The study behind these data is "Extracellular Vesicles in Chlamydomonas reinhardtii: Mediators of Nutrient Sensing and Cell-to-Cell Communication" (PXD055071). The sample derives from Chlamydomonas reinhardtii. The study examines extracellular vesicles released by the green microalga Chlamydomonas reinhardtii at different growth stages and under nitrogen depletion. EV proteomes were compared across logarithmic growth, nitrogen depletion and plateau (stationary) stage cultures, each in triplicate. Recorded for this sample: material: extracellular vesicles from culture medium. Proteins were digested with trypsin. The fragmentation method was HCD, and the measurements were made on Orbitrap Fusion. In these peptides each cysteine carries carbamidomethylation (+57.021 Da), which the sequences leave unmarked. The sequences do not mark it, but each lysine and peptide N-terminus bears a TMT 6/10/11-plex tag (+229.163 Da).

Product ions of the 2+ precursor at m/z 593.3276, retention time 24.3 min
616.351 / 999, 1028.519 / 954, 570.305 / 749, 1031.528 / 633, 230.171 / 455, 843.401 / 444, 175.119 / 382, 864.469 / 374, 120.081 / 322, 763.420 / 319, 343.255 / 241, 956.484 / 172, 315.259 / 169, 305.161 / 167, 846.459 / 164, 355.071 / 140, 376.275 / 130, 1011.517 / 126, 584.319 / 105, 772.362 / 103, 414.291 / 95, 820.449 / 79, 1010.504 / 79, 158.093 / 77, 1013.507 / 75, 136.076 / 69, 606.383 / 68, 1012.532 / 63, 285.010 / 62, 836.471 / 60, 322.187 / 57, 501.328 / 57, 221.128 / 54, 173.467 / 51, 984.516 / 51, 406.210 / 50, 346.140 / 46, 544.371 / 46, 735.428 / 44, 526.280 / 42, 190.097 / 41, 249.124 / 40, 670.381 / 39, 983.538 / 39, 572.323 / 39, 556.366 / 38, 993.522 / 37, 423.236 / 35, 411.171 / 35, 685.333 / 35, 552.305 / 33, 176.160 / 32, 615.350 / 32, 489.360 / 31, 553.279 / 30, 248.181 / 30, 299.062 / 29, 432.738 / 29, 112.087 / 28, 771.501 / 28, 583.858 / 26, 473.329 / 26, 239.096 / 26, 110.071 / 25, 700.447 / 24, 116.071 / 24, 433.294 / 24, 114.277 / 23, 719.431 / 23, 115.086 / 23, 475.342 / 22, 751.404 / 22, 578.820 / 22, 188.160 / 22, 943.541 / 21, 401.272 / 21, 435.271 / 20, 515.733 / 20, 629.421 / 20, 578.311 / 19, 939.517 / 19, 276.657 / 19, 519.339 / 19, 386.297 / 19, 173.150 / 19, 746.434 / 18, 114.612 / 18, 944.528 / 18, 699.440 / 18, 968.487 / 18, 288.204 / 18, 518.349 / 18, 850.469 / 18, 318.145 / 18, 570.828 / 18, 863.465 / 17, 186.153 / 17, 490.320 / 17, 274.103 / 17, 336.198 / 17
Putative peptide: IASDFTFR
Estimated confidence: 99%
Modifications: only the fixed ones; Formula: C52[13C]4H85N12[15N]O15; Calculated mass: 1184.6393 Da; Explained intensity: 58%; Bond coverage: 7 of 7; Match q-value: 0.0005; Protein match: Proton pump-interactor 1 (CHLRE_03g194350v5, A0A2K3DYI3); Residues: 337-344; Protein's organism: Chlamydomonas reinhardtii; Measured neutral mass: 1184.641 Da
Peaks accounted for: 175.119 (y1+); 322.187 (y2+); 423.236 (y3+); 570.305 (y4+); 685.333 (y5+); 772.362 (y6+); 843.401 (y7+); 343.255 (b1+); 414.291 (b2+); 501.328 (b3+); 616.351 (b4+); 763.420 (b5+); 864.469 (b6+); 158.093 (y1-NH3+); 305.161 (y2-NH3+); 406.210 (y3-NH3+); 553.279 (y4-NH3+); 846.459 (b6-H2O+); 993.522 (b7-H2O+); 315.259 (a1+); 386.297 (a2+); 473.329 (a3+); 735.428 (a5+); 836.471 (a6+); 584.319 (parent-H2O++); 221.128 (int(FT-CO)); 249.124 (int(FT)); 274.103 (int(ASD)); 112.087 (immonium R-NH3); 120.081 (immonium F); 230.171 (intact tag)